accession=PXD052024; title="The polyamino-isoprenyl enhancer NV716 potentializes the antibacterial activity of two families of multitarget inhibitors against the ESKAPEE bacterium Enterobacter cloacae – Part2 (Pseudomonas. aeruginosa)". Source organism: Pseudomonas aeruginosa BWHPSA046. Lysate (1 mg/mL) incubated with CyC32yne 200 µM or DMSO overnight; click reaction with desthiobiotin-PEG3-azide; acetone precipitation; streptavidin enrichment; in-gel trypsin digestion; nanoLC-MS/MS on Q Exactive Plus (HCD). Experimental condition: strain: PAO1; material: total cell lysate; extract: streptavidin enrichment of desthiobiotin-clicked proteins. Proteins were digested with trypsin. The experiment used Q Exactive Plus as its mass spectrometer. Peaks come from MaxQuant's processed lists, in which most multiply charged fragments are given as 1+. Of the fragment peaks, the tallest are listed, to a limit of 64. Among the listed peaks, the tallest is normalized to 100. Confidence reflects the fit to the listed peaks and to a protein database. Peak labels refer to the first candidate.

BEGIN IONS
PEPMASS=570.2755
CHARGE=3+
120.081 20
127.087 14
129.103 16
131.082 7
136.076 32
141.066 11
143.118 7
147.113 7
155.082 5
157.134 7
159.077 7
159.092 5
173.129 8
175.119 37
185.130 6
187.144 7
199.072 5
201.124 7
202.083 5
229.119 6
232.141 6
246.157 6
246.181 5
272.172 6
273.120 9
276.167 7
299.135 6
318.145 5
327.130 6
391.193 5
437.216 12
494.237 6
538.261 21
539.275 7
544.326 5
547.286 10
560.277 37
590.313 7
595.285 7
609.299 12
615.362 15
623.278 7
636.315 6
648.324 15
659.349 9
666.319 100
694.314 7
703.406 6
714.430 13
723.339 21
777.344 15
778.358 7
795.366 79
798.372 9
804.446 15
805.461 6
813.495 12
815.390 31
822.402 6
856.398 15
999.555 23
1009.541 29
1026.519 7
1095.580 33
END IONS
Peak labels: 666.32 = y6, 795.37 = y7, 175.12 = y1, 815.39 = b7, 538.26 = y4, 120.08 = immonium F, 777.34 = y7-18, 437.22 = y3, 609.30 = y5, 798.37 = b7-17, 273.12 = y2-17, 159.08 = a1
Likeliest peptide: E(+57.02)KVEASNVEGATFDR
Certainty: very low
Other possibilities: (+57.02)-EKVEASNVEGATFDR (very low); EKVE(+57.02)ASNVEGATFDR (very low)
Same sequence; the site is what is uncertain.
Neutral mass: 1707.805 Da